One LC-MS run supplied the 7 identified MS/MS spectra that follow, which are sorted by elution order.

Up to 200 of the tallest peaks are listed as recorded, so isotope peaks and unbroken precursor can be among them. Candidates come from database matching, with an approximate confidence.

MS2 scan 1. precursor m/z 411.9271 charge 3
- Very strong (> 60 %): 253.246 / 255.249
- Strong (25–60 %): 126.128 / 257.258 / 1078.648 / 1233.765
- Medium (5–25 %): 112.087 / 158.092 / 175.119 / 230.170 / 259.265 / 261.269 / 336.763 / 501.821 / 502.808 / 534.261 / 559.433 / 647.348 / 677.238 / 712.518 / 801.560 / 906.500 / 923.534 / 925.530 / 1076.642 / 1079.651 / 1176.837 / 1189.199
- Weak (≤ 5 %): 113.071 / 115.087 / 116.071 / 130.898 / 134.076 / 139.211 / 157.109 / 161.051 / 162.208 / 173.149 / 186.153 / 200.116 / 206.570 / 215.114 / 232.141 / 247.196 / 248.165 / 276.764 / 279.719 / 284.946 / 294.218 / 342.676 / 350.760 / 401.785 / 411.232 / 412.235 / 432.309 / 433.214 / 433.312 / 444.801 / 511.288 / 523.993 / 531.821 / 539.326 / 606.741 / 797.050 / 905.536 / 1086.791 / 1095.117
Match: [TMT6plex]-K[TMT6plex]ITSNGR (prob. 90%)
Calculated mass: 1232.7607 Da
Precursor error: -1.0 ppm
Organism: Pisum sativum
Order not fixed by the main ion series: none
Identified fragments: 112.087 -> immonium R-NH3 | 126.128 -> tag reporter | 157.109 -> y1-H2O | 158.092 -> y1-NH3 | 175.119 -> y1 | 215.114 -> y2-NH3 | 230.170 -> cleaved tag | 232.141 -> y2 | 294.218 -> b1^2 | 350.760 -> b2^2 | 433.214 -> y4 | 444.801 -> b4^2 | 501.821 -> b5^2 | 534.261 -> y5 | 559.433 -> a1 | 647.348 -> y6 | 801.560 -> b3 | 1233.765 -> precursor

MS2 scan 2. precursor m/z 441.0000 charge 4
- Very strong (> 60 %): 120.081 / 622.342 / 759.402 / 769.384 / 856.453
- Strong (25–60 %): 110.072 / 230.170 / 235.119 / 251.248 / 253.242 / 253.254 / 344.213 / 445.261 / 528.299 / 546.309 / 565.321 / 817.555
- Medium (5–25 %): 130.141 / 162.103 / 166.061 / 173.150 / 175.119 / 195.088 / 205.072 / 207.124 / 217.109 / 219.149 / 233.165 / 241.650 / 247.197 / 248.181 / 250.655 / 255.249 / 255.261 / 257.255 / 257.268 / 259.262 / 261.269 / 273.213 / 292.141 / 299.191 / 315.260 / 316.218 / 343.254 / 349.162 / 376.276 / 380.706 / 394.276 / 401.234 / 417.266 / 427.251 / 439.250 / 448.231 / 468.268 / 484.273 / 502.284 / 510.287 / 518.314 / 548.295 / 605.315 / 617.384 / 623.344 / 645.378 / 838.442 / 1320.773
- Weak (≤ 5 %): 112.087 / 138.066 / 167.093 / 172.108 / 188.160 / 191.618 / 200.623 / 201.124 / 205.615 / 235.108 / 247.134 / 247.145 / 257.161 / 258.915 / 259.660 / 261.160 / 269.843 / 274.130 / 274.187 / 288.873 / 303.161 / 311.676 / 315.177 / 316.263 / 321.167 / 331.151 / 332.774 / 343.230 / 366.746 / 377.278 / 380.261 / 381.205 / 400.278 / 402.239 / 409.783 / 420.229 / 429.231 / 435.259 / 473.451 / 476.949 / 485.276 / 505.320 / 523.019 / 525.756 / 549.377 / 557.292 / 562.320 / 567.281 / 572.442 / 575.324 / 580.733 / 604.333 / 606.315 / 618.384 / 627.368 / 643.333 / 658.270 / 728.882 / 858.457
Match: [TMT6plex]-NTTVFIPHGPGHVR (prob. 99%)
Calculated mass: 1759.9685 Da
Precursor error: +1.4 ppm
Order not fixed by the main ion series: F5-I6, G11-H12
Identified fragments: 110.072 -> immonium H | 112.087 -> immonium R-NH3 | 120.081 -> immonium F | 130.141 -> tag reporter | 167.093 -> internal HG-CO | 175.119 -> y1 | 195.088 -> internal HG | 201.124 -> internal TV | 207.124 -> internal PH-CO | 219.149 -> internal VF-CO | 230.170 -> cleaved tag | 233.165 -> internal FI-CO | 235.119 -> internal PH | 247.145 -> internal VF | 257.161 -> y2-NH3 | 261.160 -> internal FI | 274.187 -> y2 | 292.141 -> internal PHG | 303.161 -> y6-NH3^2 | 311.676 -> y6^2 | 316.218 -> a1 | 344.213 -> b1 | 349.162 -> internal HGPG | 417.266 -> a2 | 427.251 -> b2-H2O | 445.261 -> b2 | 468.268 -> y4 | 518.314 -> a3 | 528.299 -> b3-H2O | 546.309 -> b3 | 548.295 -> y5-NH3 | 565.321 -> y5 | 605.315 -> y6-NH3 | 606.315 -> y6-NH3 iso1 | 617.384 -> a4 | 618.384 -> a4 iso1 | 622.342 -> y6 | 623.344 -> y6 iso1 | 627.368 -> b4-H2O | 645.378 -> b4 | 759.402 -> y7 | 856.453 -> y8

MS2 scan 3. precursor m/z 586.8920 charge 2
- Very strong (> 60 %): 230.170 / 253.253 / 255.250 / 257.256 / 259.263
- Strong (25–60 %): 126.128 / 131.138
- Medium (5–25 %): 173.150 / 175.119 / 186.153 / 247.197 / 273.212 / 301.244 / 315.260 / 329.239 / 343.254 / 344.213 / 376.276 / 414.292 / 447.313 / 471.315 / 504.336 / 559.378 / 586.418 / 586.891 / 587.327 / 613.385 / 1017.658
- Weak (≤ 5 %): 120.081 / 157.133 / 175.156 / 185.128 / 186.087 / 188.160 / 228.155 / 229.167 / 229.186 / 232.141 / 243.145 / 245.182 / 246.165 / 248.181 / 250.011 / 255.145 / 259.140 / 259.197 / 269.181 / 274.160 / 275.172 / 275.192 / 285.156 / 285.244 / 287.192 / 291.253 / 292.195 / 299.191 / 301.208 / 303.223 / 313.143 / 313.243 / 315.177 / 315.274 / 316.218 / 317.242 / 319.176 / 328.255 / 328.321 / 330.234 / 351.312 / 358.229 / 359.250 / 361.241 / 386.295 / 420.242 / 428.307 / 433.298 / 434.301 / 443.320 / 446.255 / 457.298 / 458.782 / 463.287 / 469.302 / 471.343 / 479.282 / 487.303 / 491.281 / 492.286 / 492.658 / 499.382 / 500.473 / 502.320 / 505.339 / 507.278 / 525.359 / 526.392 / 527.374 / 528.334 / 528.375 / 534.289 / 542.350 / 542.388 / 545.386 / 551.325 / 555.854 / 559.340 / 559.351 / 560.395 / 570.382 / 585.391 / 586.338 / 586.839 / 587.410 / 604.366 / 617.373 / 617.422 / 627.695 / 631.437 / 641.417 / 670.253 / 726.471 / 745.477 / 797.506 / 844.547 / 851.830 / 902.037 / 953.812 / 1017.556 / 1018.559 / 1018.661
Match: [TMT6plex]-VVNALAK[TMT6plex] (prob. 90%)
Calculated mass: 1171.7694 Da
Precursor error: +0.0 ppm
Order not fixed by the main ion series: none
Identified fragments: 126.128 -> tag reporter | 131.138 -> tag reporter | 230.170 -> cleaved tag | 301.244 -> a1 | 316.218 -> y4^2 | 329.239 -> b1 | 359.250 -> y1-NH3 | 376.276 -> y1 | 428.307 -> b2 | 447.313 -> y2 | 542.350 -> b3 | 542.388 -> y3-H2O | 560.395 -> y3 | 585.391 -> a4 | 586.891 -> precursor^2 | 613.385 -> b4 | 631.437 -> y4 | 726.471 -> b5 | 745.477 -> y5 | 797.506 -> b6 | 844.547 -> y6

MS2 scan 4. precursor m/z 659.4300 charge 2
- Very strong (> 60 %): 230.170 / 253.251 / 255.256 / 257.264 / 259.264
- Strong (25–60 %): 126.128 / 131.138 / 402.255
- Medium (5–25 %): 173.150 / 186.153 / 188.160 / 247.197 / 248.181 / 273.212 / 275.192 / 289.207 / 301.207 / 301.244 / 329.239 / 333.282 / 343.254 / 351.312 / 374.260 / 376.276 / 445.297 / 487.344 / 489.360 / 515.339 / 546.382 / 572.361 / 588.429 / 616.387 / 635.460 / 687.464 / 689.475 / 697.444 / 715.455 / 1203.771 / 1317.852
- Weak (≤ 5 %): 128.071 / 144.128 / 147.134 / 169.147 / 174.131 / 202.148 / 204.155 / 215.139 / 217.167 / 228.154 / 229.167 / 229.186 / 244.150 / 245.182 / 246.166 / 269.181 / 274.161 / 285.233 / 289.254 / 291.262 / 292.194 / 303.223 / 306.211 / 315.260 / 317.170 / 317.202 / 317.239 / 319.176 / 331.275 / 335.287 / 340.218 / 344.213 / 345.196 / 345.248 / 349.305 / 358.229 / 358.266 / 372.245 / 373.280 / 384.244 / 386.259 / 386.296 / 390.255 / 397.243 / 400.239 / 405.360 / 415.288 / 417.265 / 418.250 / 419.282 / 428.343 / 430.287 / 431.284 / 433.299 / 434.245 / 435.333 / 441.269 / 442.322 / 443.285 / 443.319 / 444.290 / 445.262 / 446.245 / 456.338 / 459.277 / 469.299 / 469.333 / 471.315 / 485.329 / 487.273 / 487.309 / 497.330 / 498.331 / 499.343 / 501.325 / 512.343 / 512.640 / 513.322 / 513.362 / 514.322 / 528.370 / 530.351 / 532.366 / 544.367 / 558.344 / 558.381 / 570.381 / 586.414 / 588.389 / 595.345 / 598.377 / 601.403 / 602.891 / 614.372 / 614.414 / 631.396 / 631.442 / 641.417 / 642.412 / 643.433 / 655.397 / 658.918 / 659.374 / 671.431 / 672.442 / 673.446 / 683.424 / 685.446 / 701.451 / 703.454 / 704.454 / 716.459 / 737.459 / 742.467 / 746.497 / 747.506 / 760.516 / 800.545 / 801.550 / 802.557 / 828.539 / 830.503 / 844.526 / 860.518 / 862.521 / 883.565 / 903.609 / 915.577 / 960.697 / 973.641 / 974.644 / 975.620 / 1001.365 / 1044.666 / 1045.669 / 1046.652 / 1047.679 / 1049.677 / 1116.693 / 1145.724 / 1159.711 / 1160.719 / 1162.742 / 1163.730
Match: [TMT6plex]-LIGTQSLK[TMT6plex] (prob. 90%)
Calculated mass: 1316.8433 Da
Precursor error: +1.6 ppm
Organism: Pisum sativum
Order not fixed by the main ion series: none
Identified fragments: 126.128 -> tag reporter | 131.138 -> tag reporter | 230.170 -> cleaved tag | 315.260 -> a1 | 343.254 -> b1 | 344.213 -> y4-NH3^2 | 358.266 -> y1-H2O | 376.276 -> y1 | 428.343 -> a2 | 456.338 -> b2 | 489.360 -> y2 | 513.362 -> b3 | 558.381 -> y3-H2O | 586.414 -> a4 | 614.414 -> b4 | 704.454 -> y4 | 742.467 -> b5 | 844.526 -> y6-H2O | 862.521 -> y6 | 975.620 -> y7 | 1317.852 -> precursor

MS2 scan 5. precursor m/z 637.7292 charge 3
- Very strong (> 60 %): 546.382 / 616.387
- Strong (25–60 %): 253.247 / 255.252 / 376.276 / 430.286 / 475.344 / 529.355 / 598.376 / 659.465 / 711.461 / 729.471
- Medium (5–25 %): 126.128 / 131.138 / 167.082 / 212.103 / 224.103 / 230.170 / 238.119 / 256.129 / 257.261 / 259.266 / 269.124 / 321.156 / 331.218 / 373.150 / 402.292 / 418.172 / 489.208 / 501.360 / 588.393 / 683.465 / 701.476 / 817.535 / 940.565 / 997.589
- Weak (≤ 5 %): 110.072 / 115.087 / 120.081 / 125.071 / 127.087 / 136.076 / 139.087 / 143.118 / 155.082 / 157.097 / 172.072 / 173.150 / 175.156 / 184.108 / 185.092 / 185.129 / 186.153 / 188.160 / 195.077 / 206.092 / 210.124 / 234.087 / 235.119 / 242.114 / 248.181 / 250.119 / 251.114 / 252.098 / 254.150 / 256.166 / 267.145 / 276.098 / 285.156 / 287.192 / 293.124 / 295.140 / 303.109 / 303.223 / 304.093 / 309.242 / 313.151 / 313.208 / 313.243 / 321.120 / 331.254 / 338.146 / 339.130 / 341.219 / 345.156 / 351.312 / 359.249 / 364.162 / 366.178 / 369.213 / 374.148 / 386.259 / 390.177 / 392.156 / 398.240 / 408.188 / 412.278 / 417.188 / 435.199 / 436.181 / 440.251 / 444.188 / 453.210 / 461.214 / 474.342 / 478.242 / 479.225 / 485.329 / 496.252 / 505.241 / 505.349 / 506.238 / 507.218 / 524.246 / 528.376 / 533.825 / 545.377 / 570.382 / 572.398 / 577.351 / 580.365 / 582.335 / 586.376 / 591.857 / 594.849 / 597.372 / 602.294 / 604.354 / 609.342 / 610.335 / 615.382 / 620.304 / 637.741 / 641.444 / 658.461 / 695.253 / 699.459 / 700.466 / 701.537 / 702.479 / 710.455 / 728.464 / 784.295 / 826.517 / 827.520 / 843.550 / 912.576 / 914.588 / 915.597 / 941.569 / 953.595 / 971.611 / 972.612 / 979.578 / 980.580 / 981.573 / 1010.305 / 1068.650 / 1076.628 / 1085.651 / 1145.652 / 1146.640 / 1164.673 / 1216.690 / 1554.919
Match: [TMT6plex]-TVVSIPNGPSALAVK[TMT6plex] (prob. 99%)
Calculated mass: 1910.1606 Da
Precursor error: +2.7 ppm
Order not fixed by the main ion series: S10-A11
Identified fragments: 126.128 -> tag reporter | 127.087 -> internal GP-CO | 131.138 -> tag reporter | 155.082 -> internal GP | 157.097 -> internal PS-CO | 167.082 -> internal PS-H2O | 172.072 -> internal NG | 184.108 -> internal PN-CO | 185.092 -> internal PS | 185.129 -> internal AL | 212.103 -> internal PN | 224.103 -> internal GPS-H2O | 230.170 -> cleaved tag | 238.119 -> internal PSA-H2O | 242.114 -> internal GPS | 256.129 -> internal PSA | 256.166 -> internal ALA | 269.124 -> internal PNG | 303.223 -> a1 | 313.151 -> internal GPSA | 331.218 -> b1 | 359.249 -> y1-NH3 | 366.178 -> internal PNGP | 369.213 -> internal PSAL | 376.276 -> y1 | 402.292 -> a2 | 412.278 -> b2-H2O | 430.286 -> b2 | 440.251 -> internal PSALA | 453.210 -> internal PNGPS | 475.344 -> y2 | 501.360 -> a3 | 524.246 -> internal PNGPSA | 529.355 -> b3 | 546.382 -> y3 | 588.393 -> a4 | 591.857 -> y10^2 | 598.376 -> b4-H2O | 616.387 -> b4 | 659.465 -> y4 | 701.476 -> a5 | 702.479 -> a5 iso1 | 711.461 -> b5-H2O | 729.471 -> b5 | 817.535 -> y6 | 826.517 -> b6 | 827.520 -> b6 iso1 | 912.576 -> a7 | 914.588 -> y7 | 915.597 -> y7 iso1 | 940.565 -> b7 | 941.569 -> b7 iso1 | 953.595 -> y8-H2O | 971.611 -> y8 | 972.612 -> y8 iso1 | 979.578 -> b8-H2O | 980.580 -> b8-H2O iso1 | 997.589 -> b8 | 1076.628 -> b9-H2O | 1085.651 -> y9

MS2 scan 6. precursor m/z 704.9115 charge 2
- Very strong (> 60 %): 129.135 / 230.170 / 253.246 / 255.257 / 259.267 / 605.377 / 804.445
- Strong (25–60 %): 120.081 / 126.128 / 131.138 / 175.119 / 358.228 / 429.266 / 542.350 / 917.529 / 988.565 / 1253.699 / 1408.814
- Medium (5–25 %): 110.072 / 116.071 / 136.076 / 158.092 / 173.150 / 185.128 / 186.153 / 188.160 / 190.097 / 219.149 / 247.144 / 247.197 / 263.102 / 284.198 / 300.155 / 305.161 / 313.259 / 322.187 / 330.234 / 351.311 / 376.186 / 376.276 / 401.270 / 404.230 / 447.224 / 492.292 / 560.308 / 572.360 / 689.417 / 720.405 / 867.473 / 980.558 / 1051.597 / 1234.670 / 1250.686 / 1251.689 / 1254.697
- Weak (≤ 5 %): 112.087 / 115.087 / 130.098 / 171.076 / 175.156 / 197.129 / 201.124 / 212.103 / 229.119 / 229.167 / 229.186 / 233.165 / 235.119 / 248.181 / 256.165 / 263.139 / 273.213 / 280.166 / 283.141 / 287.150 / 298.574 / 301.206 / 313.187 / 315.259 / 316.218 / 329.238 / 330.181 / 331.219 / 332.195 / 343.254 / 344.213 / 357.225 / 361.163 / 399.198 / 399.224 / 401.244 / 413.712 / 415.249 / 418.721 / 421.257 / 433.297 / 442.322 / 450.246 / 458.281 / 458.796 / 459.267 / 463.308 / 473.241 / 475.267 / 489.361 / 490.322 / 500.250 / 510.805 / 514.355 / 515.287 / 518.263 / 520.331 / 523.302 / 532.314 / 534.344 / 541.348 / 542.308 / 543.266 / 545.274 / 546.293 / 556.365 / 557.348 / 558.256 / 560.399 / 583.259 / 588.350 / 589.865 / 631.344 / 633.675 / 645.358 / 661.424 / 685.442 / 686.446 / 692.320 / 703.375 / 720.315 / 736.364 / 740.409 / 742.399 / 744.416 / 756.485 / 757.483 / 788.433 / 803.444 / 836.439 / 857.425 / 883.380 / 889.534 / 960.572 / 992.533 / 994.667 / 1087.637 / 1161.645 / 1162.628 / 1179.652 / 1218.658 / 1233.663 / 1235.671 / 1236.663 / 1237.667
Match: [TMT6plex]-QALFDLAVFR (prob. 99%)
Calculated mass: 1407.8077 Da
Precursor error: +0.5 ppm
Order not fixed by the main ion series: none
Identified fragments: 112.087 -> immonium R-NH3 | 120.081 -> immonium F | 126.128 -> tag reporter | 129.135 -> tag reporter | 131.138 -> tag reporter | 158.092 -> y1-NH3 | 175.119 -> y1 | 185.128 -> internal AL | 201.124 -> internal DL-CO | 219.149 -> internal VF-CO | 229.119 -> internal DL | 230.170 -> cleaved tag | 247.144 -> internal VF | 263.102 -> internal FD | 284.198 -> internal LAV | 300.155 -> internal DLA | 305.161 -> y2-NH3 | 322.187 -> y2 | 330.234 -> a1 | 332.195 -> internal ALF | 358.228 -> b1 | 376.186 -> internal LFD | 399.224 -> internal DLAV | 401.270 -> a2 | 404.230 -> y3-NH3 | 421.257 -> y3 | 429.266 -> b2 | 447.224 -> internal ALFD | 475.267 -> y4-NH3 | 492.292 -> y4 | 514.355 -> a3 | 542.350 -> b3 | 588.350 -> y5-NH3 | 605.377 -> y5 | 661.424 -> a4 | 689.417 -> b4 | 720.405 -> y6 | 804.445 -> b5 | 867.473 -> y7 | 889.534 -> a6 | 917.529 -> b6 | 960.572 -> a7 | 980.558 -> y8 | 988.565 -> b7 | 1051.597 -> y9 | 1087.637 -> b8 | 1408.814 -> precursor

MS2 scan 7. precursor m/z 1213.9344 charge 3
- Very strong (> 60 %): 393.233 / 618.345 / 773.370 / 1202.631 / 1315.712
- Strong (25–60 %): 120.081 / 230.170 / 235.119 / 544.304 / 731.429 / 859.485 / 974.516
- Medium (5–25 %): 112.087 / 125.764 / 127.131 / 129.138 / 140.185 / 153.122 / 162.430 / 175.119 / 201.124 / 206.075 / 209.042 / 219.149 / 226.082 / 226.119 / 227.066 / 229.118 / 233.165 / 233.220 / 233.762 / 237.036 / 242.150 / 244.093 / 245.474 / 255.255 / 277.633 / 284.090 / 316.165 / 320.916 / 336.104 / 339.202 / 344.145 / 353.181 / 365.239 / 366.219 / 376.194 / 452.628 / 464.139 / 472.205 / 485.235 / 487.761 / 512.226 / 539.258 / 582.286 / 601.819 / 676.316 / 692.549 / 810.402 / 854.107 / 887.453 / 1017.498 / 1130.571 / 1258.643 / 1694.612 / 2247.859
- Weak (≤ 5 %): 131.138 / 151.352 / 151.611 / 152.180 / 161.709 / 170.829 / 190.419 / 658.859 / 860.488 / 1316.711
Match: [+229.1629]-YPQLQDLDLFVSC[+45.9877]VEINEGALMLPHYNSR (prob. 90%)
Identified fragments: 112.087 -> immonium R-NH3 | 120.081 -> immonium F | 127.131 -> tag reporter | 129.138 -> tag reporter | 131.138 -> tag reporter | 175.119 -> y1 | 201.124 -> internal DL-CO | 209.042 -> internal SC[+45.9877]-CO | 226.119 -> internal PQ | 229.118 -> internal DL | 230.170 -> cleaved tag | 235.119 -> internal PH | 237.036 -> internal SC[+45.9877] | 242.150 -> internal QL | 244.093 -> internal QD | 336.104 -> internal VSC[+45.9877] | 339.202 -> internal PQL | 344.145 -> internal DLD | 365.239 -> a1 | 376.194 -> y3 | 393.233 -> b1 | 472.205 -> internal QDLD | 485.235 -> internal QLQD | 512.226 -> internal PHYN | 539.258 -> y4 | 582.286 -> internal PQLQD | 618.345 -> b3 | 676.316 -> y5 | 731.429 -> b4 | 773.370 -> y6 | 859.485 -> b5 | 860.488 -> b5 iso1 | 974.516 -> b6 | 1017.498 -> y8 | 1130.571 -> y9 | 1202.631 -> b8 | 1258.643 -> y11 | 1315.712 -> b9 | 1316.711 -> b9 iso1

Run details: The sample was taken from Lathyrus oleraceus subsp. oleraceus. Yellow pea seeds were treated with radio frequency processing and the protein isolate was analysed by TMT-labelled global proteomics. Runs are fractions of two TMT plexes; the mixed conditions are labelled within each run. The sample: material: seed protein isolate. Peptides were produced with trypsin as the protease. Source instrument: Q Exactive.